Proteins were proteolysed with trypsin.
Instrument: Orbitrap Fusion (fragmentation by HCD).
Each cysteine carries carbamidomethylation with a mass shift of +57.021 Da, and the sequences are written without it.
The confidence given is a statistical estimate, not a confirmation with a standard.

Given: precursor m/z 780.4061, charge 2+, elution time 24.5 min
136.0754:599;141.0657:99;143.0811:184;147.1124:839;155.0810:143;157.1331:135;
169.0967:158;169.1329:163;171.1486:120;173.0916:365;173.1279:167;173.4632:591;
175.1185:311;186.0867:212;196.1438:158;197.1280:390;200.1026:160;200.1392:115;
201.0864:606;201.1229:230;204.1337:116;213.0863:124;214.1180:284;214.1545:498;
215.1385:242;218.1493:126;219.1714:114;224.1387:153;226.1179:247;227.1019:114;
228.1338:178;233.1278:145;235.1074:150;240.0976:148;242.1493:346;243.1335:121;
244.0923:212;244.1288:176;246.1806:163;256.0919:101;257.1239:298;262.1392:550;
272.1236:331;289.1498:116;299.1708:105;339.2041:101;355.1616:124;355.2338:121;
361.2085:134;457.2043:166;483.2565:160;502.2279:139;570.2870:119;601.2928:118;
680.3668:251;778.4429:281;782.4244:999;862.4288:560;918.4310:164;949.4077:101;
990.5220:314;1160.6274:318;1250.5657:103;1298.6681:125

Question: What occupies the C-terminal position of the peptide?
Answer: It is lysine (K).

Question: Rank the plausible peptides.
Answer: AEAQGIKPQEFVDK
Certainty: confident

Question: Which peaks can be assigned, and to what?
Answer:
mz,ion
147.11,y1+
262.14,y2+
361.21,y3+
862.43,y7+
990.52,y8+
1160.63,y10+
680.37,y12++
201.09,b2+
272.12,b3+
457.20,b5+
570.29,b6+
1298.67,b12+
173.09,a2+
244.13,a3+
257.12,internal AQG
299.17,internal QGI
355.16,internal PQE
483.26,internal KPQE
502.23,internal PQEF
601.29,internal PQEFV

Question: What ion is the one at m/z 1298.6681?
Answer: Ion b12+ is the peak at m/z 1298.6681: the first 12 residues (AEAQGIKPQEFV), charge 1+.

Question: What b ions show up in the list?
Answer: b2, b3, b5, b6 and b12.

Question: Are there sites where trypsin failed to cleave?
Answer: The peptide contains none.

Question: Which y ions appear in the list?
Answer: y1, y2, y3, y7, y8, y10 and y12.